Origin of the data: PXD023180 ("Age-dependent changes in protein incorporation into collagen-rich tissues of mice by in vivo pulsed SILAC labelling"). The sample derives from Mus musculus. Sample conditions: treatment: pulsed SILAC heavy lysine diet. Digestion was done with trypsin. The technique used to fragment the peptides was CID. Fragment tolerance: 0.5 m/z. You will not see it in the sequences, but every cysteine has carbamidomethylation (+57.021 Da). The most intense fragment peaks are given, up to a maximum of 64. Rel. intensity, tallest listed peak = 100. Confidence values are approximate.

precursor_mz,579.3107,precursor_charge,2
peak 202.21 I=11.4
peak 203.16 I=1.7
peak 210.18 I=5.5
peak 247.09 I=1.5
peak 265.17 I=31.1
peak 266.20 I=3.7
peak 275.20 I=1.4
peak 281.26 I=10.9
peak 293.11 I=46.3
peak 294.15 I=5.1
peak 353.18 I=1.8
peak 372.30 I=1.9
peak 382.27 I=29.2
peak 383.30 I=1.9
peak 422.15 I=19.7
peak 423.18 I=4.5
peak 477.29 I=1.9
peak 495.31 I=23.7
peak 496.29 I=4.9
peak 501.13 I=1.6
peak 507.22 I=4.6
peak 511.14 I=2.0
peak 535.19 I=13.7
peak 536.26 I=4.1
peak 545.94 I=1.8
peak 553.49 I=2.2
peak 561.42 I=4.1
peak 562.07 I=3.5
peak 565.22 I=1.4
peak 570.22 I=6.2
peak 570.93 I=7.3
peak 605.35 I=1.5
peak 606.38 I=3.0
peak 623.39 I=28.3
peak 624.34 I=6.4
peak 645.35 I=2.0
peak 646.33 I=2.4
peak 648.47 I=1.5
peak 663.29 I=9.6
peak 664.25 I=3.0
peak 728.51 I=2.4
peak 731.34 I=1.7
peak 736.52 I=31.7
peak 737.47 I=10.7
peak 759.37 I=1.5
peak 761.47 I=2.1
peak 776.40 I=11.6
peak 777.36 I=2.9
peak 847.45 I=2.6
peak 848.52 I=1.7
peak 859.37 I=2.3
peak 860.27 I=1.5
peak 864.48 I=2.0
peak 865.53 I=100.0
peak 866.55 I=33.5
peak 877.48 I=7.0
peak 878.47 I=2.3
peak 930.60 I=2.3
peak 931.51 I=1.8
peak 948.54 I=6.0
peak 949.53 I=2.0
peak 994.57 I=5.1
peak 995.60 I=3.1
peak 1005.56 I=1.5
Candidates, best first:
#1 YEELQITAGK(+6) 99%
Modified residues: a heavy SILAC label on K10
Elemental formula: C45[13C]6H82N12O18
Calculated monoisotopic mass: 1156.6071 Da
Precursor mass error: -0.2 ppm
Intensity explained: 86%
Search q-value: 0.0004
Species: Mus musculus
Measured neutral mass: 1156.607 Da
Assignments:
* 210.18 = y2
* 265.17 = a2
* 281.26 = y3
* 293.11 = b2
* 382.27 = y4
* 383.30 = y4 isotope
* 422.15 = b3
* 423.18 = b3 isotope
* 495.31 = y5
* 496.29 = y5 isotope
* 507.22 = a4
* 535.19 = b4
* 536.26 = b4 isotope
* 606.38 = y6-NH3
* 623.39 = y6
* 624.34 = y6 isotope
* 645.35 = b5-H2O
* 646.33 = b5-NH3
* 663.29 = b5
* 664.25 = b5 isotope
* 736.52 = y7
* 737.47 = y7 isotope
* 776.40 = b6
* 777.36 = b6 isotope
* 847.45 = y8-H2O
* 859.37 = b7-H2O
* 860.27 = b7-H2O isotope
* 865.53 = y8
* 866.55 = y8 isotope
* 877.48 = b7
* 878.47 = b7 isotope
* 930.60 = b8-H2O
* 948.54 = b8
* 949.53 = b8 isotope
* 994.57 = y9
* 995.60 = y9 isotope